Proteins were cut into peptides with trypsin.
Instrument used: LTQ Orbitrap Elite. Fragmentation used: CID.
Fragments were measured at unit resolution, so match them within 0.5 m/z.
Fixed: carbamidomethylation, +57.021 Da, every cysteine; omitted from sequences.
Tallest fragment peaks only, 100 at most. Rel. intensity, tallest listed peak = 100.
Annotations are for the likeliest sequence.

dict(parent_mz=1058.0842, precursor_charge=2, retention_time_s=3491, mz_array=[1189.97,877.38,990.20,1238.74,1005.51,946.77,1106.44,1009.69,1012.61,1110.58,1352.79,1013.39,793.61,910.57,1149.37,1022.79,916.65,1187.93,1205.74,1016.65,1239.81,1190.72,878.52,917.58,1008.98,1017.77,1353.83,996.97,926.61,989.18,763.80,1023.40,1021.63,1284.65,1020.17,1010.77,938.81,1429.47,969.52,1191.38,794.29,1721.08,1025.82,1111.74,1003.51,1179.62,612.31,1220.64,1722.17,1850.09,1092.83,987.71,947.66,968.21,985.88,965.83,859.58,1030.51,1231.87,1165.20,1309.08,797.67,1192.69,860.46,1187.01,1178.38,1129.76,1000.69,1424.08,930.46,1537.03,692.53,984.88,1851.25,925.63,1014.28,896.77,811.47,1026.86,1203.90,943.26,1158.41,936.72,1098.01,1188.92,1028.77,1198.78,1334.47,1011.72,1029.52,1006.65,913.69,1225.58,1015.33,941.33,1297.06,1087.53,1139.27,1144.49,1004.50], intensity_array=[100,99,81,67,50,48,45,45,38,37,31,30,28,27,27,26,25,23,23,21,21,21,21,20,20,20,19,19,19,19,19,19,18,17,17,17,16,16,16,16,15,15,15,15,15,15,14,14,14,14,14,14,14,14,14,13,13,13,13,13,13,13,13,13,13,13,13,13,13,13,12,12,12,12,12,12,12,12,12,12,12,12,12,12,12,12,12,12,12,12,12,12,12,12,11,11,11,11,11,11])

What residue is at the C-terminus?
Cysteine (C).

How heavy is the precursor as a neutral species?
2114.154 Da; that is (m/z − 1.00728) times 2.

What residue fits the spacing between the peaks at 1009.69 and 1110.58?
Gap 100.89: threonine (T), residue mass 101.05.

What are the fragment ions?
b7 (692.53), y8 (877.38), y8 iso1 (878.52), b9 (910.57), y9 (1005.51), y9 iso1 (1006.65), b10 (1009.69), b10 iso1 (1010.77), y19 2+ (1022.79), y10 (1106.44), b11 (1110.58), b11 iso1 (1111.74), y11 (1205.74), b12 (1238.74), b12 iso1 (1239.81), y12 (1352.79), y12 iso1 (1353.83), b15 or y14 (1537.03), b17 (1721.08), b17 iso1 (1722.17), b18 (1850.09), b18 iso1 (1851.25)

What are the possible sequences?
ALAPLLLAFVTKPNSALESC (secure)

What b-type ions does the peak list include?
b7, b9, b10, b11, b12, b17 and b18.

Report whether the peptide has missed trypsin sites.
Missed cleavages: none.